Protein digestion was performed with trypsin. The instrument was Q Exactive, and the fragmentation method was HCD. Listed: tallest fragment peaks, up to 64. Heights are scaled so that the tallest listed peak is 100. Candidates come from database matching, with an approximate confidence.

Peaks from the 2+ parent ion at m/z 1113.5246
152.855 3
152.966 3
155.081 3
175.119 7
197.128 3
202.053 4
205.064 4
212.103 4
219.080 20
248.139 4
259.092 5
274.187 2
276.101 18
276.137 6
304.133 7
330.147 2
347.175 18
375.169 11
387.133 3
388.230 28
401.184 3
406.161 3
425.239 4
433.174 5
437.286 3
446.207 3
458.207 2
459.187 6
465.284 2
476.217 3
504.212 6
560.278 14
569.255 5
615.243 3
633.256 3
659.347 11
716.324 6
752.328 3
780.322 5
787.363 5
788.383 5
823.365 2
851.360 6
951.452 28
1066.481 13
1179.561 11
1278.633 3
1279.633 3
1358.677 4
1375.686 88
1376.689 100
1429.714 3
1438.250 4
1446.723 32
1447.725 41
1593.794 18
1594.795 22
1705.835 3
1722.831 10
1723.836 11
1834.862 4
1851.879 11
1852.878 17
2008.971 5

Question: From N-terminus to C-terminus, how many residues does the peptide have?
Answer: Its length is 20 residues.

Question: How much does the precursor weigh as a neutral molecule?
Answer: Mass (neutral) 2225.035 Da, computed as (m/z − 1.00728) × 2.

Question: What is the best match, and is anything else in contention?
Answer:
1. AM[Oxidation]GVEEFAPVLDYEVGDNVR (0.99)

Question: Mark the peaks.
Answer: 175.119 = y1 | 274.187 = y2 | 388.230 = y3 | 560.278 = y5 | 659.347 = y6 | 788.383 = y7 | 951.452 = y8 | 1066.481 = y9 | 1179.561 = y10 | 1278.633 = y11 | 1375.686 = y12 | 1446.723 = y13 | 1593.794 = y14 | 1722.831 = y15 | 1851.879 = y16 | 219.080 = b2 | 276.101 = b3 | 375.169 = b4 | 504.212 = b5 | 633.256 = b6 | 780.322 = b7 | 851.360 = b8 | 1834.862 = y16-NH3 | 155.081 = b2-CH4SO | 212.103 = b3-CH4SO | 569.255 = b6-CH4SO | 615.243 = b6-H2O | 716.324 = b7-CH4SO | 787.363 = b8-CH4SO | 347.175 = a4 | 476.217 = a5 | 752.328 = a7 | 823.365 = a8 | 197.128 = int(PV) | 205.064 = int(M[Oxidation]G) | 259.092 = int(EE) | 304.133 = int(M[Oxidation]GV) | 406.161 = int(EEF) | 425.239 = int(PVLD) | 433.174 = int(M[Oxidation]GVE) | 1279.633 = y11 M+1 | 1376.689 = y12 M+1 | 1447.725 = y13 M+1 | 1594.795 = y14 M+1 | 1723.836 = y15 M+1 | 1852.878 = y16 M+1

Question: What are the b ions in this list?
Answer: b2, b3, b4, b5, b6, b7 and b8.

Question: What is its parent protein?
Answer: Transcription termination/antitermination protein NusG (nusG, A3DIY9, Acetivibrio thermocellus), residues 112 to 131.